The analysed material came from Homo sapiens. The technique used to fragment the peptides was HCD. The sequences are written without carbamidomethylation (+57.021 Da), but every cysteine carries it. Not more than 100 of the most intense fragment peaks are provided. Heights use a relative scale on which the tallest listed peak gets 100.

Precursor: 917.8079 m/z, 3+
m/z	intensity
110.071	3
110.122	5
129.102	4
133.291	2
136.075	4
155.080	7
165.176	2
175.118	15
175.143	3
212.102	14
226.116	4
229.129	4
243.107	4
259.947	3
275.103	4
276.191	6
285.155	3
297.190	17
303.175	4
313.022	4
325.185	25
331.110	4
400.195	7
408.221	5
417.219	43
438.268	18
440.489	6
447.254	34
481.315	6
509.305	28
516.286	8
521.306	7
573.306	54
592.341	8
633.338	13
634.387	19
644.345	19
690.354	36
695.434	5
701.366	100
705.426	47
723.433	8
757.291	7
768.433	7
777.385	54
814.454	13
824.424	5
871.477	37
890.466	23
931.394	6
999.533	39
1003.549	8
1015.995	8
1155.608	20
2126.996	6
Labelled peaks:
701.37 y7
573.31 y5
705.43 b8-H2O
417.22 y3
999.53 y11
871.48 y9
509.31 int. PGGLLA
325.19 int. LPGG
1155.61 y13
634.39 b7-H2O
644.35 y6
438.27 int. PGGLL
175.12 y1
212.10 int. PGG
814.45 y8
516.29 y4
723.43 b8
400.20 y3-NH3
521.31 b6-H2O
155.08 int. PG
408.22 b5-H2O
243.11 int. NQ
303.18 y2
226.12 int. APG
285.16 int. GVGA
Call: TLPGGLLAPGGNSM(ox)ASGVGVGAGLGAGVNQR, 90%
Mods: oxidation on M14
Precursor mass error: -4.2 ppm
Intensity explained: 65%
Bond coverage: 12 of 30
From protein: Transcription factor SOX-2 (SOX2, P48431)
Position in protein: 126-156